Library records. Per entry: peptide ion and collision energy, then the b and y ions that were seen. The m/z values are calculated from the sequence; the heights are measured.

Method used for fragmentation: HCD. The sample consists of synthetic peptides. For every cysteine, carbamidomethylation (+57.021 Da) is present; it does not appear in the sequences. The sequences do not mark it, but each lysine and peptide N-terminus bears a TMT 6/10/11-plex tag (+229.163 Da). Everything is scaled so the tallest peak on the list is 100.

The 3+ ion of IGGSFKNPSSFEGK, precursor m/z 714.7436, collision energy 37
343.254 67 b1
376.276 26 y1
400.276 19 b2
433.297 100 y2
457.297 15 b3
490.766 4 y7²⁺
524.831 40 b6²⁺
544.329 29 b4
562.340 42 y3
581.853 89 b7²⁺
630.379 9 b8²⁺
673.895 23 b9²⁺
691.398 16 b5
709.408 80 y4
717.411 17 b10²⁺
726.417 8 y9²⁺
790.945 6 b11²⁺
796.440 36 y5
799.951 5 y10²⁺
843.467 4 y11²⁺
855.467 14 b12²⁺
871.978 5 y12²⁺
883.472 18 y6
883.978 5 b13²⁺
900.488 33 y13²⁺
980.525 72 y7
1048.656 4 b6
1094.568 17 y8
1162.698 11 b7
1346.783 1 b9
1433.815 1 b10

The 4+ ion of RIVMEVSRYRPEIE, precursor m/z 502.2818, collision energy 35
148.060 77 y1
193.639 33 b1²⁺
250.181 10 b2²⁺
261.145 13 y2
299.716 10 b3²⁺
365.236 10 b4²⁺
386.271 10 b1
400.908 33 b8³⁺
429.757 73 b5²⁺
455.262 7 b9³⁺
479.291 20 b6²⁺
507.296 27 b10³⁺
522.807 13 b7²⁺
574.807 60 y9²⁺
582.661 27 b12³⁺
639.328 53 y10²⁺
704.848 100 y11²⁺
754.382 27 y12²⁺
806.404 17 y6
810.924 17 y13²⁺

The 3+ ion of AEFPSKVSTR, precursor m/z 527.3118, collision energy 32
175.119 91 y1
276.167 5 y2
301.207 20 b1
363.199 7 y3
430.250 66 b2
462.267 5 y4
502.309 38 y7²⁺
559.834 82 b6²⁺
575.843 95 y8²⁺
577.318 47 b3
609.368 89 b7²⁺
640.364 47 y9²⁺
652.884 58 b8²⁺
703.408 100 b9²⁺
1003.610 12 y7

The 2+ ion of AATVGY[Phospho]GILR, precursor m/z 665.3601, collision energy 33
175.119 100 y1
288.203 26 y2
301.207 48 b1
372.244 38 b2
401.287 3 y3
458.309 4 y4
473.292 24 b3
572.361 28 b4
629.382 12 b5
701.338 3 y5
758.360 21 y6
857.428 13 y7
872.412 8 b6
929.433 25 b7
958.476 19 y8
1029.513 22 y9
1042.517 31 b8
1155.601 25 b9

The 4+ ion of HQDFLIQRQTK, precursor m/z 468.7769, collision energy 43
184.118 44 b1²⁺
248.147 30 b2²⁺
305.661 100 b3²⁺
367.229 63 b1
376.276 15 y1
379.195 4 b4²⁺
381.245 6 y4²⁺
445.274 19 y5²⁺
477.323 11 y2
495.288 5 b2
501.816 36 y6²⁺
558.359 21 y7²⁺
605.382 8 y3
610.315 23 b3
631.893 11 y8²⁺
689.406 4 y9²⁺
757.383 4 b4
870.467 1 b5

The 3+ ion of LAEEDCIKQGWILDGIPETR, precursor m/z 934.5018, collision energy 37
175.119 20 y1
276.167 61 y2
343.254 29 b1
405.209 1 y3
414.291 14 b2
502.262 33 y4
543.334 14 b3
615.346 3 y5
672.377 100 b4
709.392 17 b8²⁺
773.421 13 b9²⁺
787.394 30 y7
801.932 13 b10²⁺
871.494 5 y13²⁺
894.971 18 b11²⁺
900.479 10 y8
928.036 1 y14²⁺
947.434 7 b6
951.513 12 b12²⁺
1008.055 14 b13²⁺
1013.563 7 y9
1060.518 4 b7
1065.569 20 b14²⁺
1094.080 10 b15²⁺
1130.086 1 y17²⁺
1150.622 3 b16²⁺
1194.607 1 y18²⁺
1199.642 3 y10
1230.125 4 y19²⁺
1256.663 7 y11
1263.669 1 b18²⁺
1314.193 3 b19²⁺
1384.722 3 y12

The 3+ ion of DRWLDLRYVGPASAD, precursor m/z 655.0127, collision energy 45
134.045 60 y1
205.082 39 y2
251.153 32 b2²⁺
344.192 4 b3²⁺
345.197 37 b1
400.734 14 b4²⁺
458.248 100 b5²⁺
501.298 16 b2
514.790 11 b6²⁺
592.841 20 b7²⁺
674.372 6 b8²⁺
687.378 7 b3
723.906 8 b9²⁺
752.417 17 b10²⁺
800.462 11 b4
800.943 6 b11²⁺
836.462 9 b12²⁺
915.489 48 b5
1028.573 8 b6
1048.542 9 y10

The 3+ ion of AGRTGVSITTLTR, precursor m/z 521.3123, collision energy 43
175.119 100 y1
257.669 18 b3²⁺
276.167 14 y2
301.207 10 b1
308.192 2 b4²⁺
336.703 8 b5²⁺
358.229 11 b2
386.237 6 b6²⁺
389.251 13 y3
429.753 34 b7²⁺
486.295 15 b8²⁺
490.298 18 y4
536.819 23 b9²⁺
587.343 23 b10²⁺
591.346 38 y5
631.365 2 y12²⁺
643.885 3 b11²⁺
672.399 4 b5
694.409 6 b12²⁺
704.430 20 y6
771.467 1 b6
791.462 24 y7
858.500 2 b7
890.531 4 y8
947.552 7 y9
971.584 1 b8
1048.600 6 y10

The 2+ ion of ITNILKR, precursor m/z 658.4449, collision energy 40
175.119 100 y1
343.254 73 b1
436.798 4 y5²⁺
444.302 25 b2
487.321 9 y6²⁺
532.377 12 y2
558.345 49 b3
571.389 32 b6²⁺
645.461 12 y3
671.429 44 b4
758.545 13 y4
784.513 34 b5
872.588 20 y5
973.636 72 y6

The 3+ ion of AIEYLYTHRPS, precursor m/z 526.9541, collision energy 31
203.103 9 y2
248.635 13 y4²⁺
299.159 19 y5²⁺
301.207 5 b1
359.204 12 y3
380.690 22 y6²⁺
414.291 14 b2
437.233 6 y7²⁺
496.263 42 y4
518.764 3 y8²⁺
543.334 76 b3
597.310 71 y5
688.880 9 b9²⁺
706.397 100 b4
760.374 72 y6
819.481 50 b5
873.458 9 y7
982.545 7 b6
1036.521 2 y8
1083.592 2 b7

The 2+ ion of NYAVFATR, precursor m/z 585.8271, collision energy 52
175.119 100 y1
276.167 12 y2
344.213 91 b1
347.204 9 y3
494.272 7 y4
507.276 82 b2
578.314 86 b3
593.341 3 y5
664.378 3 y6
677.382 22 b4
824.450 2 b5
827.441 1 y7

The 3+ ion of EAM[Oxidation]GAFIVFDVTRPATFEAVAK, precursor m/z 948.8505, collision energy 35
359.213 60 b1
376.276 46 y1
430.250 35 b2
447.313 44 y2
546.381 15 y3
577.285 6 b3
581.837 2 y9²⁺
617.418 29 y4
634.307 5 b4
659.888 7 y10²⁺
705.344 13 b5
710.411 6 y11²⁺
746.461 12 y5
759.946 100 y12²⁺
817.459 7 y13²⁺
841.942 5 b13²⁺
852.412 19 b6
890.469 2 b14²⁺
890.993 12 y14²⁺
893.529 14 y6
940.528 15 y15²⁺
965.496 14 b7
994.577 9 y7
997.070 9 y16²⁺
1064.565 8 b8
1070.604 13 y17²⁺
1106.122 12 y18²⁺
1114.567 3 b18²⁺
1134.633 32 y19²⁺
1150.085 3 b19²⁺
1162.667 69 y9
1199.619 4 b20²⁺
1235.138 3 b21²⁺
1243.669 3 y21²⁺
1318.768 3 y10
1326.660 11 b10
1419.816 3 y11
1518.884 5 y12
1633.911 3 y13
1780.979 4 y14